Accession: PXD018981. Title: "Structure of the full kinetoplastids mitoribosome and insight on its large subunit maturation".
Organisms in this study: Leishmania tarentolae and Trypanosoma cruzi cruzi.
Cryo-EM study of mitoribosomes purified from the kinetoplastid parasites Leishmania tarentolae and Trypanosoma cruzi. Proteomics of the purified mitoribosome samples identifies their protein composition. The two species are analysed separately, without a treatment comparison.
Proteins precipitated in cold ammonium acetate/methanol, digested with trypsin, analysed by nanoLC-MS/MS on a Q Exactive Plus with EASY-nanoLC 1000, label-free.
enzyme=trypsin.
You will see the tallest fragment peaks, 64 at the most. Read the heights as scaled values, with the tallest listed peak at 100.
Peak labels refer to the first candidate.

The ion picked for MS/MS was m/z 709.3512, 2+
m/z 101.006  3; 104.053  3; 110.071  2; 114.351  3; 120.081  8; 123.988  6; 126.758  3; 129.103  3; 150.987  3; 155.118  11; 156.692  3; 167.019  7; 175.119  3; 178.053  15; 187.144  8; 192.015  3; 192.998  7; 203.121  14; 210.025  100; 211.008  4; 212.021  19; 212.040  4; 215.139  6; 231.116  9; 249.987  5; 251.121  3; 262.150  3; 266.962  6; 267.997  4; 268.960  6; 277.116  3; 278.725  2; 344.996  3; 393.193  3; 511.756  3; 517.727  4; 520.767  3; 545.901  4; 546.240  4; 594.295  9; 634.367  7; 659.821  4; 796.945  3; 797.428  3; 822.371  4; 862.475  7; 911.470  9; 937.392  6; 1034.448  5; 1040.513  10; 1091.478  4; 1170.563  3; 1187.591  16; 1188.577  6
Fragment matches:
y1 +R 175.119
y2 +S 262.150
y3 +M 393.193
y5 +KL 634.367
y6 +Y 797.428
y7 +N 911.470
y8 +E 1040.513
y8²⁺ 520.767
y9 +F 1187.591
y9²⁺ 594.295
y10²⁺ +M 659.821
b2 +VM 231.116
y8-H2O²⁺ 511.756
y9-NH3 1170.563
a2 203.121
imm. M 104.053
imm. F 120.081
Peptide: VMFENYKLMSR, 0.99
Modified residues: none
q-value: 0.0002
Stretches of unproven order: K7-L8